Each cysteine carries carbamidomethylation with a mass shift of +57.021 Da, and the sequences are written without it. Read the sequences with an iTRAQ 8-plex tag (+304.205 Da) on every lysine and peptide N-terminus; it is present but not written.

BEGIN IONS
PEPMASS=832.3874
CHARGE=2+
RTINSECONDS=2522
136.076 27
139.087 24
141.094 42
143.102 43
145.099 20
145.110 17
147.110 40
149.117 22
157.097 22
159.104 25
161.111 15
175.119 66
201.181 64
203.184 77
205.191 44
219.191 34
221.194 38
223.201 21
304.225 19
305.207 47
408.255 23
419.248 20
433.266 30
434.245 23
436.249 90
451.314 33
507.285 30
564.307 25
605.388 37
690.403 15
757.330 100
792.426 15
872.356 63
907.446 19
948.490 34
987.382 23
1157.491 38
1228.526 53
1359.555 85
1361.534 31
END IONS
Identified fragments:
| m/z | ion |
|---|---|
| 175.12 | y1 +R |
| 757.33 | y6 |
| 872.36 | y7 +D |
| 987.38 | y8 +D |
| 1157.49 | y10 +GI |
| 1228.53 | y11 +A |
| 436.25 | b1 +M |
| 507.29 | b2 +A |
| 564.31 | b3 +G |
| 792.43 | b5 +ID |
| 907.45 | b6 +D |
| 408.26 | a1 |
| 136.08 | imm Y |
Best candidate: MAGIDDCYTSAR, 0.99
PTMs: only the fixed ones
Mass error: -2.8 ppm
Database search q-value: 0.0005
From protein: Small ribosomal subunit protein uS5 (RPS2, A0A8D0NC99)
Position in protein: 293-304

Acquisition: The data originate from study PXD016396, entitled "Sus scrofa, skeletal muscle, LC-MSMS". Sample species: Sus scrofa domesticus. Conditions of this sample: run type: fraction series; strain: Duroc x Landrace x Large White crossbred; material: longissimus dorsi skeletal muscle; multiplexed diets: control (1.31% lysine), lysine deficiency (0.83% lysine), lysine rescue, pooled reference; fraction: 10. Enzyme: trypsin. Which instrument and fragmentation? Orbitrap Fusion and HCD.